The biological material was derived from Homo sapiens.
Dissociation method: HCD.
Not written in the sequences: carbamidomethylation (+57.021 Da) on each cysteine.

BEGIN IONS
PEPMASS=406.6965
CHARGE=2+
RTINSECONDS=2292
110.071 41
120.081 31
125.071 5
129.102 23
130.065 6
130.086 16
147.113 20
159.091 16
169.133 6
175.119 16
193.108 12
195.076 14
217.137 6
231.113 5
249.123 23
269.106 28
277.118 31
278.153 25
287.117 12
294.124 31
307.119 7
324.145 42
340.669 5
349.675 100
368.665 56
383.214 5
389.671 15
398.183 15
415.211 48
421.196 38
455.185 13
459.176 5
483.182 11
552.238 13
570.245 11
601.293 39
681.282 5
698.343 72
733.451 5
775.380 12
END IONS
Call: NPWHMK (99%)
PTMs: none
Precursor error: -1.8 ppm
Cleavages seen: 5 of 5
Protein: Kelch-like protein 2 (KLHL2, O95198)
Residues: 35-40
Taxon: Homo sapiens
Precursor neutral mass: 811.378 Da
Order taken from the database: none
Fragment matches:
- 147.113: y(1)
- 278.153: y(2)
- 415.211: y(3)
- 601.293: y(4)
- 698.343: y(5)
- 349.675: y(5)^2+
- 398.183: b(3)
- 129.102: y(1)-H2O
- 130.086: y(1)-NH3
- 195.076: b(2)-NH3
- 269.106: int(HM)
- 324.145: int(WH)
- 421.196: int(PWH)
- 455.185: int(WHM)
- 552.238: int(PWHM)
- 110.071: immonium H
- 159.091: immonium W